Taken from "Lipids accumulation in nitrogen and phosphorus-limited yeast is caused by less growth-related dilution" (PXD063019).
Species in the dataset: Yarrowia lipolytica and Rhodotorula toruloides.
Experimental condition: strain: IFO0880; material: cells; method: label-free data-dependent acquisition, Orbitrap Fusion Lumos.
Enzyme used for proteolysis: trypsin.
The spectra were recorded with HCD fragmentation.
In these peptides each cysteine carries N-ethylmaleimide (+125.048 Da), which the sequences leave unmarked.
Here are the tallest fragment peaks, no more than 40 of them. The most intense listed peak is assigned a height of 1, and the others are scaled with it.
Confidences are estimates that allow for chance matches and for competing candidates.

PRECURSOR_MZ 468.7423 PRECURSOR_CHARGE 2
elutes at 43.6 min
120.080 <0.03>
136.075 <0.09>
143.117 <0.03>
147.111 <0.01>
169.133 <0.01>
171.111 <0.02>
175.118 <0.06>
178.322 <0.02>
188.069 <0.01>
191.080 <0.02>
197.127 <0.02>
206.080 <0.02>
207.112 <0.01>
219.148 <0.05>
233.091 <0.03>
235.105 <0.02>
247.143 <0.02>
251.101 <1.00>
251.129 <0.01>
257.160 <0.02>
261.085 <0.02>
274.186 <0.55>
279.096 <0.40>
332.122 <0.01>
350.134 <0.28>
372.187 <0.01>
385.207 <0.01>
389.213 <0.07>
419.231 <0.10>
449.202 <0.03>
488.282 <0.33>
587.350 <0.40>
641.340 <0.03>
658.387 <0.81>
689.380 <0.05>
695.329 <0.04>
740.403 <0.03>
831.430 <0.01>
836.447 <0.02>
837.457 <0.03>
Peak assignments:
  136.075 imm Y
  143.117 int. AV-28
  171.111 int. AV
  175.118 y_1
  207.112 int. YA-28
  235.105 int. YA
  251.101 a_2
  257.160 y_2-17
  261.085 b_2-18
  274.186 y_2
  279.096 b_2
  332.122 b_3-18
  350.134 b_3
  372.187 y_3-17
  385.207 int. AVVD
  389.213 y_3
  449.202 b_4
  488.282 y_4
  587.350 y_5
  658.387 y_6
Top hit: DYAVVDVR, 0.99
Modifications: none | Calculated monoisotopic mass: 935.4712 Da | Precursor error: -1.3 ppm | Explained intensity: 88% | Bonds covered: 6 of 7 | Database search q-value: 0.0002 | Residues the ladder does not order: D1-Y2